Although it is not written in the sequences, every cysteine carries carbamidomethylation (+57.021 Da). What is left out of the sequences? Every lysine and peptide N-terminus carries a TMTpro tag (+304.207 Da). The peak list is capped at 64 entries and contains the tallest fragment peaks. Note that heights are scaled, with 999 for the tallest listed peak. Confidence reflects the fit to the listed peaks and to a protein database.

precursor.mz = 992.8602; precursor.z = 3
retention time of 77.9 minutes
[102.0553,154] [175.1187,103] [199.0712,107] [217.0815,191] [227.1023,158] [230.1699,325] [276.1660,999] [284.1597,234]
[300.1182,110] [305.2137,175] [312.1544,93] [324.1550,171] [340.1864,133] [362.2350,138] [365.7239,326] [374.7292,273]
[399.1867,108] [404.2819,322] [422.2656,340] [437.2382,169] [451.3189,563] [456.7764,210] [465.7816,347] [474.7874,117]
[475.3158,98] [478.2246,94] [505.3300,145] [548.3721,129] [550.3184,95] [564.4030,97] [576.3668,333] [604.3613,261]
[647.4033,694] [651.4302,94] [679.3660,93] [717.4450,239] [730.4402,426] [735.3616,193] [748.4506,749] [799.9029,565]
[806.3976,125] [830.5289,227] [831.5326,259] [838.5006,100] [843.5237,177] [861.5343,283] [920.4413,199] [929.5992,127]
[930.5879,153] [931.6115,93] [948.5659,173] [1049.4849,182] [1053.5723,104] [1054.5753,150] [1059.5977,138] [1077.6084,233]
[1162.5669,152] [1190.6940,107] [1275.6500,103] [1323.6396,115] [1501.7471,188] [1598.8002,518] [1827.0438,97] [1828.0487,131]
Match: VTAATLSELSTPPELLENAGSLSDTR
Estimated confidence: 50%
Close rivals: VTAATISELSTPPELLENAGSLSDTR (50%)
The I/L forms fit the peaks equally well.
Ion assignments, taking the likeliest candidate:
  102.06 imm(E)
  175.12 y1
  199.07 internal SE-H2O
  217.08 internal SE
  227.10 internal PE
  276.17 y2
  305.21 cleaved tag
  324.16 internal PPE
  340.19 internal PEL
  404.28 b1
  437.24 internal PPEL
  478.22 y4
  505.33 b2
  548.37 a3
  550.32 internal PPELL
  576.37 b3
  647.40 b4
  679.37 internal PPELLE
  730.44 b5-H2O
  735.36 y7
  748.45 b5
  799.90 y15++
  806.40 y8
  843.52 b6-H2O
  861.53 b6
  920.44 y9
  948.57 b7
  1049.48 y10
  1059.60 b8-H2O
  1077.61 b8
  1162.57 y11
  1190.69 b9
  1275.65 y12
  1501.75 y14
  1598.80 y15
Probable second peptide in the scan: GLELLVSEGESIK (2+, m/z 991.59): y1 451.32, b2 475.32, y2 564.40, b3 604.36, y3 651.43, b4 717.45, b5 830.53, b6 929.60, y7 1053.57

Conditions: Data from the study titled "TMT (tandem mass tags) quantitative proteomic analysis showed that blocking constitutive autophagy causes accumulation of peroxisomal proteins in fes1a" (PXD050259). In terms of species, the sample is from Arabidopsis thaliana. Conditions of this sample: material: seedlings; medium: MS solid medium. Digestion: trypsin. Fragmentation: HCD; instrument: Q Exactive HF.